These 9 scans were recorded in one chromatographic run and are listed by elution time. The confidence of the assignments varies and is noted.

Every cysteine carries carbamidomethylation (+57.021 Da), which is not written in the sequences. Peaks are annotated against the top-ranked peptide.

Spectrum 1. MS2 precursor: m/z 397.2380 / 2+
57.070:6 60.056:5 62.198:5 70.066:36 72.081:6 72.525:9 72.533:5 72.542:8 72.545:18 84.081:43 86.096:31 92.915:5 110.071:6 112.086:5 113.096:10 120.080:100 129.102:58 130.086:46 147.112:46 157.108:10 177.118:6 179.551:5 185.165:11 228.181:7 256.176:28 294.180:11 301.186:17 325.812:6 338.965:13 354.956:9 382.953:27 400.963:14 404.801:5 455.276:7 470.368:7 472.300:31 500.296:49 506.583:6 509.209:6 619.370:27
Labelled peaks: none
Putative peptide: none found

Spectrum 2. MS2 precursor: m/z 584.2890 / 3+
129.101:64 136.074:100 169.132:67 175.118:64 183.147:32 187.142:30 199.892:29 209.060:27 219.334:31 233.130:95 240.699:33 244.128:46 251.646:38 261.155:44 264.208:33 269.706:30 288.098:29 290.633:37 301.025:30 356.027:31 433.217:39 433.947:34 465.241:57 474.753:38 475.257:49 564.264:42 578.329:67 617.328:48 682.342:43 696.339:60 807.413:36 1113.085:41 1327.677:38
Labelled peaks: none
Putative peptide: none found

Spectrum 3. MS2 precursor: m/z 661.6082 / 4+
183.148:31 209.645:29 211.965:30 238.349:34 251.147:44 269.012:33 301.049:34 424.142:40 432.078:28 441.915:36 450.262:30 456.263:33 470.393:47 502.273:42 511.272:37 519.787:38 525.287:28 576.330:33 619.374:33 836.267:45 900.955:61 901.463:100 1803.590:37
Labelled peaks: none
Putative peptide: no confident match

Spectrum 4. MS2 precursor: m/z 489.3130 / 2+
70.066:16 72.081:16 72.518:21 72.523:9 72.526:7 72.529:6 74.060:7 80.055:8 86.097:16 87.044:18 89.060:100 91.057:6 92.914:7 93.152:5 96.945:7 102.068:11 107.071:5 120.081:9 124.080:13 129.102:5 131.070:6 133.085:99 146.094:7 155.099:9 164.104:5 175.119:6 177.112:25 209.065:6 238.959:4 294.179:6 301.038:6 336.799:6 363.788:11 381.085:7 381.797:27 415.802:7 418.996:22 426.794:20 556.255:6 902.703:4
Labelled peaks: none
Putative peptide: no confident match

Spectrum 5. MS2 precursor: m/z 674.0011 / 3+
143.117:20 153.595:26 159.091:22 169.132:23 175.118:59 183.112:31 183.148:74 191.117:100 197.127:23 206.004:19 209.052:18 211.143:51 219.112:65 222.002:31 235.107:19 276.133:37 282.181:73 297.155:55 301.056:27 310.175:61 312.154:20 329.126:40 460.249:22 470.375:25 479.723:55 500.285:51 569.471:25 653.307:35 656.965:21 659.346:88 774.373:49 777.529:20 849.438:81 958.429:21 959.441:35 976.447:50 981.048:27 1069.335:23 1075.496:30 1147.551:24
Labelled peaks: none
Putative peptide: unidentified

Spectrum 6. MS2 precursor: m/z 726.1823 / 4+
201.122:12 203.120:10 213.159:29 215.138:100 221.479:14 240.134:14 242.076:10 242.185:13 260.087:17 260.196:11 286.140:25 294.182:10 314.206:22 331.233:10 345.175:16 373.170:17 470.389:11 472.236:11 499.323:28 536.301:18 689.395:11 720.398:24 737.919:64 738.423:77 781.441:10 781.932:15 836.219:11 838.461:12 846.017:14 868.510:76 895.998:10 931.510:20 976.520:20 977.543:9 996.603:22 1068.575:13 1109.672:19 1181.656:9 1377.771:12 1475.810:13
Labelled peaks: none
Putative peptide: no confident match

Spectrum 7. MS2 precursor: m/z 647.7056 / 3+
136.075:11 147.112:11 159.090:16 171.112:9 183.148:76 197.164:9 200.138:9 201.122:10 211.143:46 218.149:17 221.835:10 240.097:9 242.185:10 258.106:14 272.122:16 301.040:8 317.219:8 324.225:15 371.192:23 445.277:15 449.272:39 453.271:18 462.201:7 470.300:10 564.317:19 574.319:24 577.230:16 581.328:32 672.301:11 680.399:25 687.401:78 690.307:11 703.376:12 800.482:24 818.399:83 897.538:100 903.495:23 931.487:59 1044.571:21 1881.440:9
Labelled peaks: none
Putative peptide: none found

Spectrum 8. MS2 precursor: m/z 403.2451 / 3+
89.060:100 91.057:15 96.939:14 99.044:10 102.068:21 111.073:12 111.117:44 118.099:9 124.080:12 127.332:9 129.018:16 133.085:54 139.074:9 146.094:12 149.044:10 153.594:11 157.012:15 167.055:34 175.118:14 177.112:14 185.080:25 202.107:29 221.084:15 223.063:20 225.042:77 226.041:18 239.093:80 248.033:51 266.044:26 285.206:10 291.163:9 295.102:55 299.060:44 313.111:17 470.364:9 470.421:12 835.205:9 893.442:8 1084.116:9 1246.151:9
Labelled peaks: none
Putative peptide: no confident match

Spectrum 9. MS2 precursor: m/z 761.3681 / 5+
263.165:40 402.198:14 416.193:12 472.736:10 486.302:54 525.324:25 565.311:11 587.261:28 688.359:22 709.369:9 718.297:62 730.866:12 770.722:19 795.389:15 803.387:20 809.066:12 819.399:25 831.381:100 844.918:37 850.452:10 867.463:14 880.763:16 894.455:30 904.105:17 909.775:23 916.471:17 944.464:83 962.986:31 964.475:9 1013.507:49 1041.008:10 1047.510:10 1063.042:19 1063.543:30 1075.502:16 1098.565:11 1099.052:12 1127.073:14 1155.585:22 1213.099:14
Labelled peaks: none
Putative peptide: no confident match

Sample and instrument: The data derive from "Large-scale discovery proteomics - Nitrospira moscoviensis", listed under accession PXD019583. The sample is from Nitrospira moscoviensis. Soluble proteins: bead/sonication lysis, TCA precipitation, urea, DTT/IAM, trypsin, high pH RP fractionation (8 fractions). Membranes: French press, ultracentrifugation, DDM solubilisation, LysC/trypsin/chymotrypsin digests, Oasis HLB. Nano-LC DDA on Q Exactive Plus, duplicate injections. Sample conditions: run type: fraction series; strain: M-1; genome: NZ_CP011801.1; material: cells; medium: NOB mineral salts medium with nitrite; setting: membrane bioreactor, steady state; extract: soluble protein fraction, high pH reversed-phase fractionated; fraction: high pH fraction 7. Protein digestion was performed with trypsin.